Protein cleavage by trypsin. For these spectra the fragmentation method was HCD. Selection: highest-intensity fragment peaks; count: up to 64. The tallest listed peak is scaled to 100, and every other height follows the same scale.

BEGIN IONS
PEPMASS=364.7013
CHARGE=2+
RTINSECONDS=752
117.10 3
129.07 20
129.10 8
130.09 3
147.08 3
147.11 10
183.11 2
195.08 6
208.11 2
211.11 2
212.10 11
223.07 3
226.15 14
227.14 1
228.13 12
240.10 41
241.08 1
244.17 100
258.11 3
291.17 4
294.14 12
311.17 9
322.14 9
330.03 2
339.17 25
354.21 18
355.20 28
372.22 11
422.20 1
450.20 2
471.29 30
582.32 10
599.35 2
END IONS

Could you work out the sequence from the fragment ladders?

The 2+ precursor ion, m/z 364.7013, has neutral mass 727.388 Da.

From a start of water plus a proton (19.018), the y ions read from the C-terminal end:
y1 147.11: +128.09 = K
y2 244.17: +97.06 = P
y3 372.22: +128.05 = Q
y4 471.29: +99.07 = V
y5 599.35: +128.06 = Q
End of the y ladder to MH+: 129.05 = E

Match = EQVQPK, mass (calc.) = 727.386 Da.

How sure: 99%
Peak assignments: y2 = 244.17 | b2-H2O = 240.10 | y4 = 471.29 | y3-NH3 = 355.20 | b3-H2O = 339.17 | y3-H2O = 354.21 | y2-H2O = 226.15 | int(QV) = 228.13 | y3 = 372.22 | y1 = 147.11 | y5-NH3 = 582.32 | y1-H2O = 129.10 | y1-NH3 = 130.09 | b2 = 258.11 | y5 = 599.35 | b2-NH3 = 241.08 | y2-NH3 = 227.14